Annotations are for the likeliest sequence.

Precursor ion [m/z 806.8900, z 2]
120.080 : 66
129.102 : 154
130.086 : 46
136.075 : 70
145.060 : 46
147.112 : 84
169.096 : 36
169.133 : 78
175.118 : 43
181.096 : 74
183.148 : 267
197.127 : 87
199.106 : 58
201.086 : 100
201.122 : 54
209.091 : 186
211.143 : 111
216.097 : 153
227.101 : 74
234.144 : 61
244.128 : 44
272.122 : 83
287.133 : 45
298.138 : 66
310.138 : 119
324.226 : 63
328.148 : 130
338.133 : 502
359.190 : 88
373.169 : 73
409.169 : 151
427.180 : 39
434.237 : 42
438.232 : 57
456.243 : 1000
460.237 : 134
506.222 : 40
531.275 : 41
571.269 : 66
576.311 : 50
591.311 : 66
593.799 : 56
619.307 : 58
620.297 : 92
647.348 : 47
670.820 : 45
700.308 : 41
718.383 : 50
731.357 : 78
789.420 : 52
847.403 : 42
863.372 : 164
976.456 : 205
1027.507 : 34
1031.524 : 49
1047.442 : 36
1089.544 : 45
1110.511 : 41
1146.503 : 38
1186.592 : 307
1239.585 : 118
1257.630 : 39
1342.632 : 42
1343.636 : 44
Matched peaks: {"y1-18": 129.102, "y1-17": 130.086, "Imm-Y": 136.075, "y1": 147.112, "internal-AP": 169.096, "internal-PI-28": 183.148, "a2": 199.106, "internal-EA": 201.086, "b2-18": 209.091, "internal-PI": 211.143, "b2": 227.101, "y2-18": 244.128, "internal-PEA": 298.138, "internal-DPP": 310.138, "internal-PIL": 324.226, "a3": 328.148, "b3-18": 338.133, "y3": 359.190, "b4-18": 409.169, "b4": 427.180, "y4-18": 438.232, "y4": 456.243, "b5-18": 506.222, "y5": 571.269, "y10^2+": 593.799, "b6-18": 619.307, "y6": 700.308, "internal-PILYED": 731.357, "y7": 863.372, "y8": 976.456, "y9": 1089.544, "y10": 1186.592, "y11": 1257.630}
Suggested sequence: EPEAPILYEDPPDK [0.99]
Modifications: none
Elemental formula: C73H109N15O26
Error: -0.8 ppm
Organism: Sparus aurata
Measured neutral mass: 1611.765 Da

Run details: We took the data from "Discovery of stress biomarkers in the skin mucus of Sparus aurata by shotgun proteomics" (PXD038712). The analysed material came from Sparus aurata. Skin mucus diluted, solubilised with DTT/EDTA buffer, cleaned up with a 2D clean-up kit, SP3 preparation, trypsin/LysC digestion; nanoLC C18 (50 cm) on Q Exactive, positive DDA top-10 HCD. Experimental condition: material: skin mucus; treatment: hypoxia. Peptides were generated by digestion with trypsin. Mass spectrometer used: Q Exactive.